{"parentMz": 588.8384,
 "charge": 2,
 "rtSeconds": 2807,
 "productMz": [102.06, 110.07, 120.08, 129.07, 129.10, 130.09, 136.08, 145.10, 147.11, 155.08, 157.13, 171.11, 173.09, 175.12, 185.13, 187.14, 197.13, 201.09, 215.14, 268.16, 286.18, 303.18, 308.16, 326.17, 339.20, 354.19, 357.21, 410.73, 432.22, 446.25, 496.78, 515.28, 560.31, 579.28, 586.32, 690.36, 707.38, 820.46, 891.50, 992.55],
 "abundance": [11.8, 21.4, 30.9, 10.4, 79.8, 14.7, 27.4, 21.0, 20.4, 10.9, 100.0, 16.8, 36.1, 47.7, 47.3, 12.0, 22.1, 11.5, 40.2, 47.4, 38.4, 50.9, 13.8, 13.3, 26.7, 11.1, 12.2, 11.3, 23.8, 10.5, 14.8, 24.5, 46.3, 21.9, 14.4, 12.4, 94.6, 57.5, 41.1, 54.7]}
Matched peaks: {"175.12": "y1 +R", "303.18": "y2 +Q", "432.22": "y3 +E", "560.31": "y4 +K", "707.38": "y5 +F", "354.19": "y5^2", "820.46": "y6 +L", "410.73": "y6^2", "891.50": "y7 +A", "446.25": "y7^2", "992.55": "y8 +T", "496.78": "y8^2", "185.13": "b2 +AL", "286.18": "b3 +T", "357.21": "b4 +A", "690.36": "y5-NH3", "268.16": "b3-H2O", "339.20": "b4-H2O", "157.13": "a2", "145.10": "int(TA-CO)", "155.08": "int(TA-H2O)", "173.09": "int(TA)", "187.14": "int(LT-CO)", "197.13": "int(LT-H2O)", "215.14": "int(LT)", "102.06": "immonium E", "120.08": "immonium F"}
Putative peptide: ALTALFKEQR (99%)
Modified residues: none
Chemical formula: C53H89N15O15
Calculated mass: 1175.6663 Da
Precursor mass error: -3.4 ppm
Cleavages seen: 8 of 9
Organism: Homo sapiens
Measured neutral mass: 1175.662 Da

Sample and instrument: This one is from Homo sapiens. Digestion enzyme: trypsin. Fragmentation = HCD.